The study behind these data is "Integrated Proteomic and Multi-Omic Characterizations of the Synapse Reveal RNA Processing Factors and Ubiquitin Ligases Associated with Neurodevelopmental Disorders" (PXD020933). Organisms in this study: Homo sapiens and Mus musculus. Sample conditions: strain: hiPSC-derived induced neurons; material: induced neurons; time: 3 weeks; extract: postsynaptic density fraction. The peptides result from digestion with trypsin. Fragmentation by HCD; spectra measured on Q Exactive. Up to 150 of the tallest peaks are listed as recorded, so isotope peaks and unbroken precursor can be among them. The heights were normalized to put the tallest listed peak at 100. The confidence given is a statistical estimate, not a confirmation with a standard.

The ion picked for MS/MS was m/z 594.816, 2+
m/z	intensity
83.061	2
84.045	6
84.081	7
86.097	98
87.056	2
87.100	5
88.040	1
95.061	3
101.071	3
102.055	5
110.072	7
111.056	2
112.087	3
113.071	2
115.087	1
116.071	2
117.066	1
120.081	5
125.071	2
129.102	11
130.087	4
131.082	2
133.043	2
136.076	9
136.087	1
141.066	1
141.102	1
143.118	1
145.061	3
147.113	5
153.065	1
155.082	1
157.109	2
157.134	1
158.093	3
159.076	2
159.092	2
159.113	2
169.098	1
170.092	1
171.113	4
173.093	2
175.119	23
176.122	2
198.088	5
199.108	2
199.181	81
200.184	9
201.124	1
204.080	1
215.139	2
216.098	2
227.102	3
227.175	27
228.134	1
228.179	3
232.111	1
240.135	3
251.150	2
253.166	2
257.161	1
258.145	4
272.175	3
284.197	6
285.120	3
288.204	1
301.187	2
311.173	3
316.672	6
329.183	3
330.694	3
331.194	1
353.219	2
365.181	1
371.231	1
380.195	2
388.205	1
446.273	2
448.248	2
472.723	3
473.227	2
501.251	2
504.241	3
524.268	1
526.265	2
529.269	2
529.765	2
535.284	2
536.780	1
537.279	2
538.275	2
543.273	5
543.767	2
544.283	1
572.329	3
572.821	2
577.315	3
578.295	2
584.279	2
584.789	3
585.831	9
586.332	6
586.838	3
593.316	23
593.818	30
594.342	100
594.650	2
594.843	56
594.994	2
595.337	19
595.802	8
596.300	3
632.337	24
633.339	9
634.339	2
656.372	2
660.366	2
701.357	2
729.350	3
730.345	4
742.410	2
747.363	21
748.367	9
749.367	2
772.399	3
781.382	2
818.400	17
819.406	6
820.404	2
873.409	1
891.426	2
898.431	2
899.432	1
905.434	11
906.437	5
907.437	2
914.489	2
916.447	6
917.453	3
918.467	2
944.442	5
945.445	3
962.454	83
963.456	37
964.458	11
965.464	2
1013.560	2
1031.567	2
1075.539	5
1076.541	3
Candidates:
1) LLGSAS(fo)PSSSVR	0.90
Calculated mass: 1187.6146 Da; Explained intensity: 55%; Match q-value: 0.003; Organism: Homo sapiens
Fragment annotation: imm L/I (86.10), imm L/I isotope (87.10), imm R-NH3 (112.09), internal GS-CO (117.07), internal SA-CO (131.08), internal SA-H2O (141.07), internal LG-CO (143.12), internal GS (145.06), y1-H2O (157.11), y1-NH3 (158.09), internal SA (159.08), internal LG (171.11), y1 (175.12), y1 isotope (176.12), internal GSA-H2O (198.09), a2 (199.18), a2 isotope (200.18), internal GSA (216.10), b2 (227.18), b2 isotope (228.18), internal LGS-H2O (240.14), y2-NH3 (257.16), internal LGS (258.15), b3 (284.20), y6++ (316.67), internal LGSA (329.18), b4-H2O (353.22), y7-H2O++ (365.18), b4 (371.23), y4 (448.25), y10-H2O++ (472.72), y10-H2O++ isotope (473.23), y11-H2O++ (529.27), y5 (535.28), y11++ (538.28), y6 (632.34), y6 isotope (633.34), y6 2nd isotope (634.34), y7-H2O (729.35), y7 (747.36), y7 isotope (748.37), y7 2nd isotope (749.37), y8 (818.40), y8 isotope (819.41), y8 2nd isotope (820.40), y9 (905.43), y9 isotope (906.44), y9 2nd isotope (907.44), y10-H2O (944.44), y10-H2O isotope (945.45), y10 (962.45), y10 isotope (963.46), y10 2nd isotope (964.46), y10 3rd isotope (965.46), y11 (1075.54), y11 isotope (1076.54)